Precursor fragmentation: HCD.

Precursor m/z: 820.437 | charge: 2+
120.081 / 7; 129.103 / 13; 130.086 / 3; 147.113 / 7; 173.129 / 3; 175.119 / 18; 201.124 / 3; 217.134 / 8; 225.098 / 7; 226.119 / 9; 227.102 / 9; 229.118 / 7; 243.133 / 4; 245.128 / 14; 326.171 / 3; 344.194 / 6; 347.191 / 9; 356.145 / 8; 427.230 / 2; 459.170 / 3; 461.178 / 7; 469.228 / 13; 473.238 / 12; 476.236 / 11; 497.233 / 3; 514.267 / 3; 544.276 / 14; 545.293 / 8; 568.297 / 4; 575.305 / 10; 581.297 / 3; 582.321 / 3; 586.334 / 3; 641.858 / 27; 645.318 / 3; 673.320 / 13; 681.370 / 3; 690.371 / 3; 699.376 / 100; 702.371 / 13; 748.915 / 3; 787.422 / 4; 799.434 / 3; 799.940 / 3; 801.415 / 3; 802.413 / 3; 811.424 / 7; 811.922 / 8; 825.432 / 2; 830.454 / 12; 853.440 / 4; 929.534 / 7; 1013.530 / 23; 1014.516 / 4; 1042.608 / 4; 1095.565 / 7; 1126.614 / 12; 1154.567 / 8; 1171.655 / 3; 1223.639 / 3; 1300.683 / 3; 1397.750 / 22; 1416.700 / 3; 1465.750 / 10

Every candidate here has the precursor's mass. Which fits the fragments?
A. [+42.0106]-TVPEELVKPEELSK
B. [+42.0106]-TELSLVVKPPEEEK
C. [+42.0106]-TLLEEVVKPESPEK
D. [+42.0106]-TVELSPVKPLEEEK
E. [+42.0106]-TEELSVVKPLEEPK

The answer is A, [+42.0106]-TVPEELVKPEELSK.

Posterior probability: 0.90
Peak labels: 147.113 is y1 +K; 702.371 is y6; 830.454 is y7 +K; 929.534 is y8 +V; 1042.608 is y9 +L; 1171.655 is y10 +E; 586.334 is y10^2; 1300.683 is y11 +E; 1397.750 is y12 +P; 699.376 is y12^2; 748.915 is y13^2 +V; 243.133 is b2 +[+42.0106]-TV; 469.228 is b4 +PE; 129.103 is y1-H2O; 130.086 is y1-NH3; 641.858 is y11-H2O^2; 690.371 is y12-H2O^2; 811.424 is precursor-H2O^2; 811.922 is precursor-NH3^2; 173.129 is internal LS-CO; 201.124 is internal LS; 227.102 is internal PE; 326.171 is internal VPE; 356.145 is internal PEE; 568.297 is internal PEELV
Probable co-eluting peptide: IEDRLPELEQLER, 2+, precursor 820.44. Ions: 175.119 is y1; 853.440 is b7; 1013.530 is y8; 1095.565 is b9; 1126.614 is y9; 1465.750 is b12